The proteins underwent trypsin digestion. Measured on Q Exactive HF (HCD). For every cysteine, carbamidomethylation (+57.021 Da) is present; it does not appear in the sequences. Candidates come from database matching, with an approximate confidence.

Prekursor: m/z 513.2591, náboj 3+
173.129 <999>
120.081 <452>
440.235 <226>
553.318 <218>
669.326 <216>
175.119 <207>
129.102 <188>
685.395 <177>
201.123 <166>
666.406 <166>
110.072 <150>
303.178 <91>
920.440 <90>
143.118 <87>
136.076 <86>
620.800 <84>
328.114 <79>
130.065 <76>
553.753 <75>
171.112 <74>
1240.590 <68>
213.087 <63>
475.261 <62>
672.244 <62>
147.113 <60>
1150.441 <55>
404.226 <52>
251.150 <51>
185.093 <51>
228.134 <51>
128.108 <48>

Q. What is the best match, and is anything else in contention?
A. SLPDDSEQLLHQR 99%

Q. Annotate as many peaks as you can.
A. 175.119 -> y1 | 303.178 -> y2 | 440.235 -> y3 | 553.318 -> y4 | 666.406 -> y5 | 1240.590 -> y10 | 620.800 -> y10^2 | 669.326 -> y11^2 | 201.123 -> b2 | 173.129 -> a2 | 185.093 -> internal PD-CO | 213.087 -> internal PD | 251.150 -> internal LH | 328.114 -> internal PDD | 672.244 -> internal PDDSEQ | 110.072 -> immonium H